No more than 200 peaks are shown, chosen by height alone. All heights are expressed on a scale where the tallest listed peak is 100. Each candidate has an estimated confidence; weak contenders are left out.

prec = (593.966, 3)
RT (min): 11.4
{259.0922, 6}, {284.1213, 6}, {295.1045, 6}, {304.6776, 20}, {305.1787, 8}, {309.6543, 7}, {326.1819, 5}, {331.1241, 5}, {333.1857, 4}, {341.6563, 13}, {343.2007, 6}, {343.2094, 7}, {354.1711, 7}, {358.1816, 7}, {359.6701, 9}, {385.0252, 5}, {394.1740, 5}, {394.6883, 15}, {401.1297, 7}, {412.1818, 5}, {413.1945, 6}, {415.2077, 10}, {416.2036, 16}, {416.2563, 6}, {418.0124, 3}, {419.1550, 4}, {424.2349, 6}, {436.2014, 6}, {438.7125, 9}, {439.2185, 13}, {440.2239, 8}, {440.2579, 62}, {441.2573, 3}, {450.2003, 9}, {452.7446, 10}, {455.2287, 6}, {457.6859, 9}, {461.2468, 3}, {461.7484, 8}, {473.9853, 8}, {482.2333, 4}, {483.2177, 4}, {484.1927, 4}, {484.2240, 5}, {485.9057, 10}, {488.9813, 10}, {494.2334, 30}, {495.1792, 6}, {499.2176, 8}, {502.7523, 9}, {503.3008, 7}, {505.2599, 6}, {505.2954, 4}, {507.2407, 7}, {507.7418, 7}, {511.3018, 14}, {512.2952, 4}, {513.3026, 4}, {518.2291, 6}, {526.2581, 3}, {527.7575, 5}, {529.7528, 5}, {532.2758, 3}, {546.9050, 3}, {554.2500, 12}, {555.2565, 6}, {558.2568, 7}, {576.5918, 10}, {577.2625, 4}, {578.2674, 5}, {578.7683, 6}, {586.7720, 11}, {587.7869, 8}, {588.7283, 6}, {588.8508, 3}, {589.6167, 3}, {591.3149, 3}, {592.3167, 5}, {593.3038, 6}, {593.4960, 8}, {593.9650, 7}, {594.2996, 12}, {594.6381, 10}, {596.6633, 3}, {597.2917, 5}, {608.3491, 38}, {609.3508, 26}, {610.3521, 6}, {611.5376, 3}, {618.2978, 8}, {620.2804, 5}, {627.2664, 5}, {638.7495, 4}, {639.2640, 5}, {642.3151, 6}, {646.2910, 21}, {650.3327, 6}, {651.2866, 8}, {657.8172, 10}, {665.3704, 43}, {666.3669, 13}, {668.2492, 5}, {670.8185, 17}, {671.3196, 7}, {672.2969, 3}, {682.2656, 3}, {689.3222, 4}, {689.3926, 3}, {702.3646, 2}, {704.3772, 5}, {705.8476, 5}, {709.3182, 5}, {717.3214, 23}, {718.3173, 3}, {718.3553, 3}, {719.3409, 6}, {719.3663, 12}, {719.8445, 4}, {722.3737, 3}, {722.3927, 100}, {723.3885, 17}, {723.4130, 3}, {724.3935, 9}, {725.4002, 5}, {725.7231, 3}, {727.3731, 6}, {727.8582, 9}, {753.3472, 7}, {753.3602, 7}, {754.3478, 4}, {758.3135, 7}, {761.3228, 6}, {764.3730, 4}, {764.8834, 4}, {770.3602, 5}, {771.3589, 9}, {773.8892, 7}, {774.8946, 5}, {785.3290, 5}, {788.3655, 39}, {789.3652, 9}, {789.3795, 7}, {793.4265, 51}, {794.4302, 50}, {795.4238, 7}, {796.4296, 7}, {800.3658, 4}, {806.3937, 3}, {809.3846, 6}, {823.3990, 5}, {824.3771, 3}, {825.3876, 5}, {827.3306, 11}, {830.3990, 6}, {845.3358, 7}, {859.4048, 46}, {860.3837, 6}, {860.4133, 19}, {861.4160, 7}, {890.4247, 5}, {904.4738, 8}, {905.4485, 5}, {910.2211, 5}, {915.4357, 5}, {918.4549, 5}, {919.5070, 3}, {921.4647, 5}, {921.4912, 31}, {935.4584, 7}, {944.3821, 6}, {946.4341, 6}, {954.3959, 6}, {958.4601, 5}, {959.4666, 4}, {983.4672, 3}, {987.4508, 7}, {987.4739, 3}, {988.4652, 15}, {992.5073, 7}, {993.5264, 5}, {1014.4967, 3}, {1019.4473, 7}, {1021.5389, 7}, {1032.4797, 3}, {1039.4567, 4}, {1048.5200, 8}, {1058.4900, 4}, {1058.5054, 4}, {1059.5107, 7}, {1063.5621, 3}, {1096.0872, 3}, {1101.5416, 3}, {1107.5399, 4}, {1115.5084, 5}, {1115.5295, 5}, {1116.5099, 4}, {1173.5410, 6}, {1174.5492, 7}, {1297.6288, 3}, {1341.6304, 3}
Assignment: PHPGEGAAAAQAGGPAPPAR
Est. probability: 0.99
Theoretical neutral mass: 1778.8812 Da | Cleavages seen: 12 of 19 | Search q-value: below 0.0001 | Protein match: Coatomer subunit zeta-2 (COPZ2, Q9P299) | Position in protein: 10-29 | Taxon: Homo sapiens | Neutral mass: 1778.876 Da | Order not shown by the fragments: P1-E5, G6-A7, P18-R20
Ion assignments: 722.39 (y(8)), 440.26 (y(4)), 793.43 (y(9)), 794.43 (y(9) isotope), 859.40 (b(10)), 665.37 (y(7)), 788.37 (b(9)), 608.35 (y(6)), 921.49 (y(10)), 494.23 (b(11) 2+), 609.35 (y(6) isotope), 717.32 (b(8)), 646.29 (b(7)), 304.68 (y(6) 2+), 860.41 (b(10) isotope), 670.82 (b(16) 2+), 394.69 (b(9) 2+), 511.30 (y(5)), 594.30 (prec 3+ isotope), 586.77 (b(14) 2+), 594.64 (prec 3+ 2nd isotope), 789.37 (b(9) isotope), 305.18 (y(6) 2+ isotope), 904.47 (y(10)-NH3), 618.30 (a(7)), 558.26 (b(13) 2+), 593.97 (prec 3+), 671.32 (b(16) 2+ isotope), 343.21 (y(3)), 861.42 (b(10) 2nd isotope), 987.45 (b(11)), 992.51 (y(11)), 719.34 (b(17) 2+), 284.12 (internal PGE), 578.77 (b(14)-NH3 2+ isotope), 610.35 (y(6) 2nd isotope), 518.23 (b(5)), 578.27 (b(14)-NH3 2+), 529.75 (b(12) 2+), 412.18 (internal PGEGA), 1115.51 (b(13)), 770.36 (b(9)-H2O), 326.18 (y(3)-NH3), 483.22 (internal PGEGAA), 719.84 (b(17) 2+ isotope), 959.47 (a(11)), 1058.49 (b(12)), 764.37 (y(18)-H2O 2+), 333.19 (y(7) 2+), 1116.51 (b(13) isotope), 441.26 (y(4) isotope), 1063.56 (y(12)), 591.31 (y(6)-NH3), 461.25 (y(10) 2+), 532.28 (y(12) 2+)

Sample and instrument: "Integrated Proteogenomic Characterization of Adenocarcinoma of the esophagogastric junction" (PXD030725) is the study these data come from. The sample originates from Homo sapiens. Proteins were digested with trypsin. Measured on autoflex.